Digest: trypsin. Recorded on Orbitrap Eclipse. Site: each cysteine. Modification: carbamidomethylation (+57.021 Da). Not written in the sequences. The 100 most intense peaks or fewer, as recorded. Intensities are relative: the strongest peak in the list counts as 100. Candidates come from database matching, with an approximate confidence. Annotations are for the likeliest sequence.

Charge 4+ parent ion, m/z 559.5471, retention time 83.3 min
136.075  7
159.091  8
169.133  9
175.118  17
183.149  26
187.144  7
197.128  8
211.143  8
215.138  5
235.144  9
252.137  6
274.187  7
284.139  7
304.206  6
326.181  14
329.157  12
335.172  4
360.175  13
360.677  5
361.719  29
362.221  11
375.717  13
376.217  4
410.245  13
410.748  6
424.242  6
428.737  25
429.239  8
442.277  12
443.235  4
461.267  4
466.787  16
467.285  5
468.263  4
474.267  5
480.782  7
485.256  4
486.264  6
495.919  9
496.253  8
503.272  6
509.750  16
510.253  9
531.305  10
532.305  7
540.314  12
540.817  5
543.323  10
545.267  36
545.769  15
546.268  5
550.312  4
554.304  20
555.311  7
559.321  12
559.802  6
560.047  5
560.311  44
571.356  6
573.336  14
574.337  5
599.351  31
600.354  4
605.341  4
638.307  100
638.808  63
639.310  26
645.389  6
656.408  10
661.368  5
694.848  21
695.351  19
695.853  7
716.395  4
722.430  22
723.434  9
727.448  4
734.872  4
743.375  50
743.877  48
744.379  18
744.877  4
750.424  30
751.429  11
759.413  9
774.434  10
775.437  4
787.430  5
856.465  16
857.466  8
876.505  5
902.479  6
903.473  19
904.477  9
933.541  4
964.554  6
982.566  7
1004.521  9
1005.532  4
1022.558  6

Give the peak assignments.
175.12 -> y1 +R, 503.27 -> y4 +RGD, 252.14 -> y4^2+, 360.18 -> y6^2+ +TD, 509.75 -> y9^2+ +ALD, 545.27 -> y10^2+ +A, 638.31 -> y11^2+ +W, 694.85 -> y12^2+ +I, 743.38 -> y13^2+ +P, 495.92 -> y13^3+, 329.16 -> b3 +DGR, 554.30 -> b5 +PK, 326.18 -> b6^2+ +P, 750.42 -> b7 +V, 375.72 -> b7^2+, 424.24 -> b8^2+ +P, 480.78 -> b9^2+ +I, 485.26 -> y4-18, 722.43 -> a7, 169.13 -> int PV-28, 183.15 -> int PI-28, 197.13 -> int PV, 211.14 -> int PI, 468.26 -> int PIWA, 159.09 -> immonium W, 360.68 -> y6^2+ 13C, 376.22 -> b7^2+ 13C, 496.25 -> y13^3+ 13C, 510.25 -> y9^2+ 13C, 545.77 -> y10^2+ 13C, 546.27 -> y10^2+ 13C2, 555.31 -> b5 13C, 638.81 -> y11^2+ 13C, 639.31 -> y11^2+ 13C2, 695.35 -> y12^2+ 13C, 695.85 -> y12^2+ 13C2, 723.43 -> a7 13C, 743.88 -> y13^2+ 13C, 744.38 -> y13^2+ 13C2, 744.88 -> y13^2+ 13C3, 751.43 -> b7 13C

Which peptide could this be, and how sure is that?
  DGRPKPVPIWAALDTDRGDR (confidence 99%)
Apparently also in the isolation window: RLDTLPPGTALTPLGR (3+, m/z 559.99): 442.28 -> y4, 486.26 -> b4, 543.32 -> y5, 599.35 -> b5, 656.41 -> y6, 727.45 -> y7, 982.57 -> y10, 1022.56 -> b10